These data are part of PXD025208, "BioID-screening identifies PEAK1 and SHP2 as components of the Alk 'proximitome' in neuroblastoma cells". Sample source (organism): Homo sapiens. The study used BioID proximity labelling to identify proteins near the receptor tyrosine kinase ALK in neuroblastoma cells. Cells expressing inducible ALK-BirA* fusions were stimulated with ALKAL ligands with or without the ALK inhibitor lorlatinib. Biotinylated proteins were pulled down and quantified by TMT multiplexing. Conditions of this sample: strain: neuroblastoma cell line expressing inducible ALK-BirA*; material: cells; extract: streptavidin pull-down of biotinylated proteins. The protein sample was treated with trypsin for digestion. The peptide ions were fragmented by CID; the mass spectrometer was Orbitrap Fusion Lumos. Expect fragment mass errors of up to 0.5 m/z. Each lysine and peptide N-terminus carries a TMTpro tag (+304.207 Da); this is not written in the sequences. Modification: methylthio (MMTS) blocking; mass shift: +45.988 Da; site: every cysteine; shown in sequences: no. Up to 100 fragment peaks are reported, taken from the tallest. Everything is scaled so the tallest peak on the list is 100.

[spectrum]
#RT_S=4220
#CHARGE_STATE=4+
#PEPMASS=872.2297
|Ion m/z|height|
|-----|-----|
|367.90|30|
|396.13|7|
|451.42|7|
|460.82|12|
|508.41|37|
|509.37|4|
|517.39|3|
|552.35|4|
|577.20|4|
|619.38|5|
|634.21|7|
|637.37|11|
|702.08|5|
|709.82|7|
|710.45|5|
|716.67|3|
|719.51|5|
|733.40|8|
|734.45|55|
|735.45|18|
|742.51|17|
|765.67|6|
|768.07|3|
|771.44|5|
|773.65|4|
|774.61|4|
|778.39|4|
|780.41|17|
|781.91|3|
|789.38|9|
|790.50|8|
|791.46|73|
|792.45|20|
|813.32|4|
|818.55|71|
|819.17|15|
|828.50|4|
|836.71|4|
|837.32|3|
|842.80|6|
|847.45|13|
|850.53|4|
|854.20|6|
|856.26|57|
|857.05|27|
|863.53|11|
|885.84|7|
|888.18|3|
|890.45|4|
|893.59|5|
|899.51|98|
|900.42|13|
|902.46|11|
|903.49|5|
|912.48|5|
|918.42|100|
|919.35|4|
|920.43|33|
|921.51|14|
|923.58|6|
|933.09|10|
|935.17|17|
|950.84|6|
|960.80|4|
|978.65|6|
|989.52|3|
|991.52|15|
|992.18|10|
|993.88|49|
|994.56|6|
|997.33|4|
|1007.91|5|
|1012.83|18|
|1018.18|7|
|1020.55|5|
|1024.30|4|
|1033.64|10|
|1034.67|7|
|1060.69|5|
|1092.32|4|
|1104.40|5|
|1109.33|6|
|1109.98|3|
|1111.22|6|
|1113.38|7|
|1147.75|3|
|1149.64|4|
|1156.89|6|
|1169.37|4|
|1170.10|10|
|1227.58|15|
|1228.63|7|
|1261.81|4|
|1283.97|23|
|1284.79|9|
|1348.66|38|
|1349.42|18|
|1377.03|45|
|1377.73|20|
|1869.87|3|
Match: LEGDLKGPHVDVSGPDIDIEGPEGK [0.99]
Modifications: only the fixed ones; Chemical formula: C135[13C]21H252N32[15N]6O50; Calculated monoisotopic mass: 3484.8871 Da; Stretches of unproven order: L1-D4, L5-V12, G14-D16
Assignments:
367.90,y4(2+)
451.42,y1
460.82,y6(2+)
508.41,y2
509.37,y2 M+1
517.39,y7(2+)
619.38,y3-18
637.37,y3
719.51,b4
734.45,y4
735.45,y4 M+1
742.51,b16(3+)
780.41,b17(3+)
791.46,y5
792.45,y5 M+1
818.55,b18(3+)
856.26,b19(3+)
899.51,b20(3+)
902.46,y6-18
918.42,b21(3+)
920.43,y6
921.51,y6 M+1
935.17,b12(2+)
978.65,b13(2+)
993.88,b23(3+)
1012.83,b24(3+)
1033.64,y7
1113.38,b16(2+)
1170.10,b17(2+)
1227.58,b18(2+)
1261.81,y9
1283.97,b19(2+)
1348.66,b20(2+)
1377.03,b21(2+)